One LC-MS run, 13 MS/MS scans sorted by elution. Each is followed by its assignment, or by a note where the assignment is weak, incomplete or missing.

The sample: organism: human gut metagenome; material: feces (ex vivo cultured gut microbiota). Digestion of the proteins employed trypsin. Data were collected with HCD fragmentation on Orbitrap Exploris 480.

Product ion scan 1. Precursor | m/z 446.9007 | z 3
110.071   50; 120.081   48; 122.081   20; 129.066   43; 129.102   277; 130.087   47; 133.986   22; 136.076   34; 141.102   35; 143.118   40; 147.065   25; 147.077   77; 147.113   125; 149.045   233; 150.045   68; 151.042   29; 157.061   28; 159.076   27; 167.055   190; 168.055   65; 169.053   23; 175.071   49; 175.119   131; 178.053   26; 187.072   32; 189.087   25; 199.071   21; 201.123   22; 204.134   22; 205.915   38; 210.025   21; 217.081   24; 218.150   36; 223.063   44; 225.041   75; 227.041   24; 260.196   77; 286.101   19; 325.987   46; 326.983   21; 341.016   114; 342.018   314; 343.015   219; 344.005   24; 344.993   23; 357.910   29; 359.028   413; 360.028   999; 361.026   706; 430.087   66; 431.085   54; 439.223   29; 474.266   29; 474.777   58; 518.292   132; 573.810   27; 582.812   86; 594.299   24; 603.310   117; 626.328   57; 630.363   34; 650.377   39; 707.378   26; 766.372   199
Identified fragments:
110.071  immonium H
147.077  a2
157.061  b2-H2O
175.071  b2
175.119  y1
286.101  b3-H2O
474.777  y9^2
518.292  y10^2
573.810  y11-H2O^2
582.812  y11^2
626.328  y12^2
650.377  y6
Proposed sequence: SSESAARPLHAGR
Estimated probability: 90%

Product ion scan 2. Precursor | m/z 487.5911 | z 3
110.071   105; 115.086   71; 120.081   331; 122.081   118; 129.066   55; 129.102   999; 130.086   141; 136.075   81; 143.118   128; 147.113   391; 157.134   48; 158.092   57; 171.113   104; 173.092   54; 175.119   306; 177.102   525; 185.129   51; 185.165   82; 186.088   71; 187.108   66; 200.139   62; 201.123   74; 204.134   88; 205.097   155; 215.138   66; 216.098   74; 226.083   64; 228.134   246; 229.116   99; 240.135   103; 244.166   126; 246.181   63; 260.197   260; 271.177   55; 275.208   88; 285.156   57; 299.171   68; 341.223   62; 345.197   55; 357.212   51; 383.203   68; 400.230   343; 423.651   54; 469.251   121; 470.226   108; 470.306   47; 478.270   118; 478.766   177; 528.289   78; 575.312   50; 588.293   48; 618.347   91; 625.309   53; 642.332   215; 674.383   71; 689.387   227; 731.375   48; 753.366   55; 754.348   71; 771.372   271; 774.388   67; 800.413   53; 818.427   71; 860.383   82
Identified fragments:
129.102  y1-H2O
130.086  y1-NH3
147.113  y1
240.135  b2-H2O
275.208  y2
345.197  y6^2
357.212  b3
618.347  y5
689.387  y6
800.413  y7-H2O
818.427  y7
Proposed sequence: EKVSQAEADDIKK
Estimated probability: 99%

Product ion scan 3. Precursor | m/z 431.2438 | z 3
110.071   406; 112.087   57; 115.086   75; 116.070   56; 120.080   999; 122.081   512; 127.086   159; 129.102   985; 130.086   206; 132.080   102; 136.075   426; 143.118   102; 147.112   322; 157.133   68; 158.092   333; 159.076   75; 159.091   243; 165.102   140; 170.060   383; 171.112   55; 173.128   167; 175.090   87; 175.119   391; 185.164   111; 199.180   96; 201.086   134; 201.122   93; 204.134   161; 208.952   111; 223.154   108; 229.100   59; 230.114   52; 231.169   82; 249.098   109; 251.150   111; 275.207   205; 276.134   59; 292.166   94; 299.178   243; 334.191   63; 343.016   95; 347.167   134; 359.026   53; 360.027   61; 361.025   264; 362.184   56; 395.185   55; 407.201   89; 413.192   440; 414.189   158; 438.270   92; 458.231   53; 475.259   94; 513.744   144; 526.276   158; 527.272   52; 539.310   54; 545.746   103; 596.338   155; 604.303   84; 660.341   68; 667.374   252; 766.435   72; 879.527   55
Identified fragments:
110.071  immonium H
120.080  immonium F
129.102  y1-H2O
130.086  y1-NH3
136.075  immonium Y
147.112  y1
230.114  internal AGT
275.207  y2
276.134  b2
334.191  y6^2
395.185  b3-H2O
413.192  b3
438.270  y3
526.276  b4
596.338  y5
667.374  y6
766.435  y7
879.527  y8
Proposed sequence: FQHLVAGTYKK
Estimated probability: 99%

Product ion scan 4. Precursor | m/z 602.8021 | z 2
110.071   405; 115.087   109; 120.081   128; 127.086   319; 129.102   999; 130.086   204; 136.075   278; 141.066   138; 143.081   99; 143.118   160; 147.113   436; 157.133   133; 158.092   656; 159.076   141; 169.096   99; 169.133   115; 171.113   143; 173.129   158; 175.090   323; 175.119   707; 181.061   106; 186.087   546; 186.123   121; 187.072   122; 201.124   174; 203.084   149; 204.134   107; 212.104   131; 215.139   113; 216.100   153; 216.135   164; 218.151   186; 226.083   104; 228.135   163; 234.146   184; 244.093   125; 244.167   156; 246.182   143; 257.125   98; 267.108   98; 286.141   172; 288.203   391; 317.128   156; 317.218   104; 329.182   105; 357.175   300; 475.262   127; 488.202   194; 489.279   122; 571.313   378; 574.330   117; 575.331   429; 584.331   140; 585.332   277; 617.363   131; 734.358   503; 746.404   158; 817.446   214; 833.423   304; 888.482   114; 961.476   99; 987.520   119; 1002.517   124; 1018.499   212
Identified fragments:
129.102  y1-H2O
130.086  y1-NH3
147.113  y1
175.090  a2
201.124  y2-NH3
203.084  b2
218.151  y2
317.128  b3
617.363  y6
746.404  y7
817.446  y8
888.482  y9
1002.517  y10
Proposed sequence: AMNAAETNAIAK
Estimated probability: 99%

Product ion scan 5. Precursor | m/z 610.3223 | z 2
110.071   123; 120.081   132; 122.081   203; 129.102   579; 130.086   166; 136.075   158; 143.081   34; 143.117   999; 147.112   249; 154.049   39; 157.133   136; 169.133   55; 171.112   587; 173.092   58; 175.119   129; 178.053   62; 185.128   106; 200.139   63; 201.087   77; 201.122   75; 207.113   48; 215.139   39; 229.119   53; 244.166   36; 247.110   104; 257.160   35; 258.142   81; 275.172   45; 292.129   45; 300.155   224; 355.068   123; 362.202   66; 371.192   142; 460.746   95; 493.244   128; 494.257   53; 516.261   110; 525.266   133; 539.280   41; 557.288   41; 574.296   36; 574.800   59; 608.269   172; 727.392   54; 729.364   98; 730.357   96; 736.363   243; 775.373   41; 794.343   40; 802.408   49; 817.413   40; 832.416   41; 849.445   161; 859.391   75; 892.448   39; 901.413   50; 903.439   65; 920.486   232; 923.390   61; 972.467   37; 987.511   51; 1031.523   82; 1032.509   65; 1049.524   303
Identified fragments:
129.102  y1-H2O
130.086  y1-NH3
143.117  a2
147.112  y1
157.133  internal AL-CO
171.112  b2
173.092  internal EA-CO
185.128  internal AL
201.087  internal EA
201.122  internal VE-CO
229.119  internal VE
257.160  y2-H2O
258.142  y2-NH3
275.172  y2
300.155  b3
362.202  y3
371.192  b4
460.746  y8^2
493.244  y4
516.261  y9-H2O^2
525.266  y9^2
574.800  y10^2
608.269  y5
727.392  b7
736.363  y6
832.416  y7-NH3
849.445  y7
920.486  y8
1031.523  y9-H2O
1032.509  y9-NH3
1049.524  y9
Proposed sequence: AVEALKDMSQK
Estimated probability: 99%

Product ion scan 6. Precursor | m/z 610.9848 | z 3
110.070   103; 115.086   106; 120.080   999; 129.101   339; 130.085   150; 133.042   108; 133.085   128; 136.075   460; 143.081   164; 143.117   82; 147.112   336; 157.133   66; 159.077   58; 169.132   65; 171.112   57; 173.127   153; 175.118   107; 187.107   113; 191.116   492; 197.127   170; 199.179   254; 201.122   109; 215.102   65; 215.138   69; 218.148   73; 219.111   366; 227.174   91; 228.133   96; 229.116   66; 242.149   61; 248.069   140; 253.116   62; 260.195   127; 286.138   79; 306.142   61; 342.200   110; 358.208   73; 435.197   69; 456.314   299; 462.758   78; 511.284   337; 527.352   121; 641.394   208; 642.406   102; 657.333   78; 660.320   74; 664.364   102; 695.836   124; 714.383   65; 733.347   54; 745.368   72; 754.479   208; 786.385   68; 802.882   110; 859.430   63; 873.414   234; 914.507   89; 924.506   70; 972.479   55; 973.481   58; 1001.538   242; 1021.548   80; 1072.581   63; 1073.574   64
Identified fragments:
129.101  y1-H2O
130.085  y1-NH3
133.042  immonium C(cam)
147.112  y1
199.179  a2
201.122  y2-NH3
218.148  y2
227.174  b2
242.149  internal VAA
286.138  internal DVA
342.200  b3
435.197  y4
660.320  y13^2
695.836  y14^2
745.368  y15^2
802.882  y16^2
859.430  y17^2
873.414  y8-NH3
Proposed sequence: ILDVAAATADRDAIGC(cam)AK
Estimated probability: 90%

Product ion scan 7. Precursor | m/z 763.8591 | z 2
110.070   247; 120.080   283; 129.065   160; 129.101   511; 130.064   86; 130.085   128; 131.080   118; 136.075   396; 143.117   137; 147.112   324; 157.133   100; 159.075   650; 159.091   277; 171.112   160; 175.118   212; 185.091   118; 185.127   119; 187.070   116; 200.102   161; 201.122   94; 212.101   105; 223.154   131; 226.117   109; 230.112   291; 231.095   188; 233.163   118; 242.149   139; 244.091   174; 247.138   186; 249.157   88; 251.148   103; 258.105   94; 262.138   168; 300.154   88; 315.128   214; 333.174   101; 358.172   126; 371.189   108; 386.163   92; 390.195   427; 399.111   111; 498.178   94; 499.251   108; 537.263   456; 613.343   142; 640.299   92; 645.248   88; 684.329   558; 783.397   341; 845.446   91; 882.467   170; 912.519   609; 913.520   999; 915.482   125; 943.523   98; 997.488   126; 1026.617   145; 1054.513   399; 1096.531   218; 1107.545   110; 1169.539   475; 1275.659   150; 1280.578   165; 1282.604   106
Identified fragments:
120.080  immonium F
129.065  internal GA
129.101  y1-H2O
130.085  y1-NH3
131.080  a2
147.112  y1
159.075  b2
187.070  internal AD
200.102  internal AQ
212.101  b3-H2O
230.112  b3
244.091  internal QD
262.138  y2
315.128  internal AQD
333.174  y3
358.172  b4
371.189  internal GDVV
390.195  y4
499.251  y9^2
537.263  y5
640.299  y12-H2O^2
645.248  b7
684.329  y6
783.397  y7
882.467  y8
997.488  y9
1054.513  y10
1169.539  y11
1280.578  y12-NH3
Proposed sequence: TGAQDGDVVFFGADK
Estimated probability: 99%

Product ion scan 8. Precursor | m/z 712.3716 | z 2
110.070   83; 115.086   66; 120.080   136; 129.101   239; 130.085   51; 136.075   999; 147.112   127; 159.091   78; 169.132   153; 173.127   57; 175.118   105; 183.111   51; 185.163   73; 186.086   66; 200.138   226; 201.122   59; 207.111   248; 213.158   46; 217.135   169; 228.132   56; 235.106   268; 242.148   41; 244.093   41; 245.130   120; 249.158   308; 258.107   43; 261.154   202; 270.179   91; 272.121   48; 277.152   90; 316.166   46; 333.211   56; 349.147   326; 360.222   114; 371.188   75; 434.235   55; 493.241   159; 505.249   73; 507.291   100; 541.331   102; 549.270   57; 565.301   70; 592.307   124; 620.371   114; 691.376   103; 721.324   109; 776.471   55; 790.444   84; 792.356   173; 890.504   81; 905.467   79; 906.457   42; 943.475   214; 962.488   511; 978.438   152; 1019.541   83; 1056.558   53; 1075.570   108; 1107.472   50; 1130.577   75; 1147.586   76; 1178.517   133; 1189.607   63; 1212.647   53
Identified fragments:
129.101  y1-H2O
130.085  y1-NH3
136.075  immonium Y
147.112  y1
186.086  internal AN
200.138  internal NI-CO
207.111  a2
228.132  internal NI
235.106  b2
272.121  internal GDV
333.211  y3
349.147  b3
371.188  internal GDVV
493.241  y4
592.307  y5
691.376  y6
790.444  y7
905.467  y8
962.488  y9
1075.570  y10
1189.607  y11
Proposed sequence: YANIGDVVVC(cam)SVK
Estimated probability: 90%
Probable co-eluting peptide: YLQENGVLFVGGK (2+, m/z 712.38): y3 261.154, b2 277.152, y4 360.222, y5 507.291, y6 620.371, y9 890.504, y10 1019.541

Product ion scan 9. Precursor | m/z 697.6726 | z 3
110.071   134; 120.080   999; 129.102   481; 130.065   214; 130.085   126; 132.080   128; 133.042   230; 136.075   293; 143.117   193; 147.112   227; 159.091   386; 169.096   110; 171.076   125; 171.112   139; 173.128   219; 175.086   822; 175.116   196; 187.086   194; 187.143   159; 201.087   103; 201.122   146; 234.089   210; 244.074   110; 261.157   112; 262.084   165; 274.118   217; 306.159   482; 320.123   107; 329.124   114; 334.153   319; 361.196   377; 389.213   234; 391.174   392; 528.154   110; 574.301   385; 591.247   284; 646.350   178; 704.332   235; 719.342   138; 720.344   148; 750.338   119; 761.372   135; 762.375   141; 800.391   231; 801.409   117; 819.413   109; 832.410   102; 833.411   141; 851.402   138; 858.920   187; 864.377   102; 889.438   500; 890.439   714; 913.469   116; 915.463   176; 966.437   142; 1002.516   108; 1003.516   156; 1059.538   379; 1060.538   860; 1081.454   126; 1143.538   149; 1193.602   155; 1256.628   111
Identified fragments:
129.102  y1-H2O
130.085  y1-NH3
133.042  a1
147.112  y1
234.089  a2
244.074  b2-H2O
262.084  b2
574.301  y5
858.920  y15^2
915.463  y16^2
Proposed sequence: C(cam)TLC(cam)IDRLEEGGIPAC(cam)VK
Estimated probability: 60%
Probable co-eluting peptide: FWGLGADGTVGANK (2+, m/z 696.85): b2 334.153, y4 389.213, b3 391.174, y7 646.350, y8 761.372, y9 832.410, y10 889.438, y11 1002.516, y12 1059.538

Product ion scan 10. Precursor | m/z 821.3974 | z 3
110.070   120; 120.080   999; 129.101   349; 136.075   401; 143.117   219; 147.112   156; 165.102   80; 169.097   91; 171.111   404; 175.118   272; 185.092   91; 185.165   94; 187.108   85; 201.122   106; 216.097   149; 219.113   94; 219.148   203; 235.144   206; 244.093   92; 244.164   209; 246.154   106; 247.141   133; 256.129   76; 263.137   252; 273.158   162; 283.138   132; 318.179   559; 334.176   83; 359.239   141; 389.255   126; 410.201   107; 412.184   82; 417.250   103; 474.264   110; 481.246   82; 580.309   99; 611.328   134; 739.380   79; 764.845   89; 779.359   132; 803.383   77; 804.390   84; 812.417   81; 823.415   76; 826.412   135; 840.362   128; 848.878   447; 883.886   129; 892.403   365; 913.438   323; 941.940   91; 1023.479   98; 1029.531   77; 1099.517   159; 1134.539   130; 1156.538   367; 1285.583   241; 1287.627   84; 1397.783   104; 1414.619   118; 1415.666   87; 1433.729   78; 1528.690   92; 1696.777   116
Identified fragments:
110.070  immonium H
120.080  immonium F
136.075  immonium Y
143.117  a2
169.097  internal PA
171.111  b2
175.118  y1
185.092  internal SP
187.108  internal VS
216.097  internal SQ
219.113  internal AF
219.148  internal FV-CO
235.144  internal VY-CO
244.093  internal NE
246.154  y2
247.141  internal FV
256.129  internal SPA
263.137  internal VY
283.138  internal PAN
318.179  b3
359.239  y3
389.255  a4
417.250  b4
474.264  y4
580.309  b5
611.328  y5
739.380  y6
764.845  y13^2
826.412  y7
840.362  y15-NH3^2
848.878  y15^2
883.886  y16-NH3^2
892.403  y16^2
913.438  y8
941.940  y17^2
1023.479  y18^2
1099.517  y9
1156.538  y10
1285.583  y11
1414.619  y12
1528.690  y13
1696.777  y15
Proposed sequence: VAFVYVSPANEEGWSSQHDIAR
Estimated probability: 99%

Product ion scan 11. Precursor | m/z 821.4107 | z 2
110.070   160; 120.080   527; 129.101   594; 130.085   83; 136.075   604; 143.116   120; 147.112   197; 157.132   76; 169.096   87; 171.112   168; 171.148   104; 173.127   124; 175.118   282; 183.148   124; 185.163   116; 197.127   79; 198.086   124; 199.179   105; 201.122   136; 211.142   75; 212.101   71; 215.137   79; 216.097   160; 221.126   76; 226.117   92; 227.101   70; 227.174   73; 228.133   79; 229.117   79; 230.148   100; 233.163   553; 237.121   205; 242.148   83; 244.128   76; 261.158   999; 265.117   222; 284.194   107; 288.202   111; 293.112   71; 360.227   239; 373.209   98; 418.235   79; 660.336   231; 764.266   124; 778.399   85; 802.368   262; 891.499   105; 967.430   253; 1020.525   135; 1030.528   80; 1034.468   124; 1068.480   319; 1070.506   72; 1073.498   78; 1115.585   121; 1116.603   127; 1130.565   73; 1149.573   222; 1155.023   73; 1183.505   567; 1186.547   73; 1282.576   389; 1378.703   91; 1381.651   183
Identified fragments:
120.080  immonium F
175.118  y1
226.117  internal AAT-H2O
233.163  a2
244.128  internal AAT
261.158  b2
360.227  b3
418.235  y4
660.336  y7
967.430  y9
1068.480  y10
1183.505  y11
1282.576  y12
1381.651  y13
Proposed sequence: LFVVDTFC(cam)GANAATR
Estimated probability: 99%

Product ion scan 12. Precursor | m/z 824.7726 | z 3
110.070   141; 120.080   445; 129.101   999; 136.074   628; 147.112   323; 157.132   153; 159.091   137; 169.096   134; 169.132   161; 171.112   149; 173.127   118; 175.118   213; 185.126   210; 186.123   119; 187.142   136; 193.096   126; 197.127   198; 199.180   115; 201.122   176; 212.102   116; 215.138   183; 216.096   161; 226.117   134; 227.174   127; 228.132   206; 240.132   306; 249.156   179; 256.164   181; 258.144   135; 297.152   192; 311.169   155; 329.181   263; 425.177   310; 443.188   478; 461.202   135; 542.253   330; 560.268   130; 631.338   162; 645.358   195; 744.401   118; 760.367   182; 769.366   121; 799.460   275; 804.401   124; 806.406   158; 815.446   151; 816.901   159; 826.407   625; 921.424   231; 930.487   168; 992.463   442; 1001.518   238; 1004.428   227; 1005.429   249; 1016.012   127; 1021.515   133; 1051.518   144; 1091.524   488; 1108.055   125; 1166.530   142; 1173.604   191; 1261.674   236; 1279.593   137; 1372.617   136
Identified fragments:
129.101  y1-H2O
147.112  y1
240.132  b2-H2O
258.144  b2
311.169  b3-H2O
329.181  b3
645.358  y6
815.446  y8
930.487  y9
1001.518  y10
1016.012  y20^2
1108.055  y22^2
Proposed sequence: EKALSAVESAKEDIADAVAEAQVK
Estimated probability: 90%

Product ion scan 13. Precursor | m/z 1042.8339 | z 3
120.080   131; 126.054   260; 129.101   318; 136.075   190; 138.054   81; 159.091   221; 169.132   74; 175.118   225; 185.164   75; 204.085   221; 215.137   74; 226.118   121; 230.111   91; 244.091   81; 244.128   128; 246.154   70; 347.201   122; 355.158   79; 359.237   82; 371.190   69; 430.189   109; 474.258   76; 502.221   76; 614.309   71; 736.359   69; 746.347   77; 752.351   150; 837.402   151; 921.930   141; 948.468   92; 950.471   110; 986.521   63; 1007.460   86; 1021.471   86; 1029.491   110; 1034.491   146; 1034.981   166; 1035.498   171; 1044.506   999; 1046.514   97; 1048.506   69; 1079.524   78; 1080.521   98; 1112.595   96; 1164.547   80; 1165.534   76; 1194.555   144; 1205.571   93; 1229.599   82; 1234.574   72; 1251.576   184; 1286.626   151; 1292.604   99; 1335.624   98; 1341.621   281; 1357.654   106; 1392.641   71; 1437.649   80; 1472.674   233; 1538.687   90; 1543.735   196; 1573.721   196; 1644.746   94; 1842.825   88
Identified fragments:
175.118  y1
215.137  a2
226.118  internal VSG-H2O
244.128  internal VSG
246.154  y2
359.237  y3
746.347  b14^2
752.351  b7
950.471  b9
1029.491  y19-H2O^2
1044.506  y9-NH3
1080.521  y20-NH3^2
1205.571  y11
1292.604  y12
1392.641  b13
Proposed sequence: IETDHGVPTTPDEVMIVSGSQQALDM(ox)IAR
Estimated probability: 90%